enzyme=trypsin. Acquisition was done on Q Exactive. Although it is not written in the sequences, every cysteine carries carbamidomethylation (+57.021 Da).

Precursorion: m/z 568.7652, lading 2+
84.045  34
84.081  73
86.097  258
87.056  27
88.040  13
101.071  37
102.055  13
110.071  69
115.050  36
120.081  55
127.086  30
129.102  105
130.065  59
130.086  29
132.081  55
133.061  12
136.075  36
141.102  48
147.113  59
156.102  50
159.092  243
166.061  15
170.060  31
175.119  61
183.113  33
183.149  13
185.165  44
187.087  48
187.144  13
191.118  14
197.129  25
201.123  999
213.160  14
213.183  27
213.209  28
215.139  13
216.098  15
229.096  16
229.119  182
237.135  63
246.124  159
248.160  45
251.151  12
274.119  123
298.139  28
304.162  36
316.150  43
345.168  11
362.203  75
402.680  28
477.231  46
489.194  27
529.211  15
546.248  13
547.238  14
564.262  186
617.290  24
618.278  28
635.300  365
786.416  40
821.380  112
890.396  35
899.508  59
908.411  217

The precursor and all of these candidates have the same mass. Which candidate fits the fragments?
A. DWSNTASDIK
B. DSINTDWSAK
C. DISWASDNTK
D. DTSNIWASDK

The answer is DISWASDNTK, option C.

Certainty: secure, 99%
Explained peaks:
147.113 → y1
248.160 → y2
362.203 → y3
477.231 → y4
564.262 → y5
635.300 → y6
821.380 → y7
908.411 → y8
229.119 → b2
316.150 → b3
129.102 → y1-H2O
130.086 → y1-NH3
546.248 → y5-H2O
547.238 → y5-NH3
274.119 → y5-NH3^2+
617.290 → y6-H2O
618.278 → y6-NH3
402.680 → y7-NH3^2+
890.396 → y8-H2O
298.139 → b3-H2O
88.040 → a1
201.123 → a2
216.098 → int. NT
84.081 → imm(K-NH3)
86.097 → imm(L/I)
87.056 → imm(N)
159.092 → imm(W)